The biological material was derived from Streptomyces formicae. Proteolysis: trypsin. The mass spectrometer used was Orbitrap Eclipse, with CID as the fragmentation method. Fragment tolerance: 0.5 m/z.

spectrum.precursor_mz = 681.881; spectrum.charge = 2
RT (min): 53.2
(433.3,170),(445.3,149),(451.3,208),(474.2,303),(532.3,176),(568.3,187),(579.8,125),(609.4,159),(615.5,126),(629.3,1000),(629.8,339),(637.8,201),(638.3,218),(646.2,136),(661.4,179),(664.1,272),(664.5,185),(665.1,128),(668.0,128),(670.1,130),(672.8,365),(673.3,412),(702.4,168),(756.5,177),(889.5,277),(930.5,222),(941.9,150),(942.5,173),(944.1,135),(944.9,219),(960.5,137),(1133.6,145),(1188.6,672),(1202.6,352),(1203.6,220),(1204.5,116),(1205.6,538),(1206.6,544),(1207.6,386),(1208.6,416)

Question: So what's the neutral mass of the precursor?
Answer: First m/z − 1.00728, then × 2: 1361.747 Da.

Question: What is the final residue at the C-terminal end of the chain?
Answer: Arginine (R).

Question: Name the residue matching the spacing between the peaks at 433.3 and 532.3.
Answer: The gap amounts to 99.0; the matching residue is valine (V) at residue mass 99.1.

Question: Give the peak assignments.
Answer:
474.2,y4
702.4,y6 +VE
930.5,y8 +VE
433.3,b1 +[+304.2071]-Q
532.3,b2 +V
661.4,b3 +E
889.5,b5 +VE
960.5,b6 +A
1188.6,b8 +ID
942.5,b6-H2O
673.3,parent-H2O 2+

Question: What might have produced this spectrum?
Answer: [+304.2071]-QVEVEAIDR - near certain

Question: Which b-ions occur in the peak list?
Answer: b1, b2, b3, b5, b6 and b8.

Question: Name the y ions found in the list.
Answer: y4, y6 and y8.

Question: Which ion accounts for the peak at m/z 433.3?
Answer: The ion b1 accounts for m/z 433.3: the first residue (Q), charge 1+.

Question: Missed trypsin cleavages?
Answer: Count: 0.